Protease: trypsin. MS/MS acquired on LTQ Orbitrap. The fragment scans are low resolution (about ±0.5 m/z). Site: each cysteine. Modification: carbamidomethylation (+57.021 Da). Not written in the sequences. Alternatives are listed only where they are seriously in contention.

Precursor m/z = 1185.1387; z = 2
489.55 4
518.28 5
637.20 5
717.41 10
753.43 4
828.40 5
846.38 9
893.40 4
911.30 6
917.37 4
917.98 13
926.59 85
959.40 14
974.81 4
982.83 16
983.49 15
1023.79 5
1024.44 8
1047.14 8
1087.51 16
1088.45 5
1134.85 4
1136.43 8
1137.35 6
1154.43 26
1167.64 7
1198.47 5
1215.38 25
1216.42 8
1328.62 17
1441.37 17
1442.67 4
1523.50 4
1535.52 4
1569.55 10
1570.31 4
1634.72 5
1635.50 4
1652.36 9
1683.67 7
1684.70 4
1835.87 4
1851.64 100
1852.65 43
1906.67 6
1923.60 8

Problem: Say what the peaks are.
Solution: 717.41 y7, 846.38 y8 +E, 959.40 y9 +I, 1087.51 y10 +Q, 1215.38 y11 +Q, 1328.62 y12 +I, 1441.37 y13 +L, 1569.55 y14 +Q, 1683.67 y15 +N, 1851.64 y17 +PA, 926.59 y17(2+), 982.83 y18(2+) +L, 1047.14 y20(2+) +GA, 518.28 b5, 1154.43 b11, 1523.50 b14 +QQI, 1923.60 b18, 828.40 y8-H2O, 1198.47 y11-NH3, 917.37 y17-H2O(2+), 911.30 b9-NH3, 1024.44 b10-NH3, 1136.43 b11-H2O, 1634.72 b15-H2O, 1906.67 b18-NH3, 1088.45 y10 iso1, 1216.42 y11 iso1, 1684.70 y15 iso1, 1852.65 y17 iso1

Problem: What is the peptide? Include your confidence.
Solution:
1) FEGALPANQLIQQIESALEVAK (99%)

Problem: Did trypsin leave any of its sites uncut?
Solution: Zero missed sites.

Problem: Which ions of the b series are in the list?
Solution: b5, b11, b14 and b18.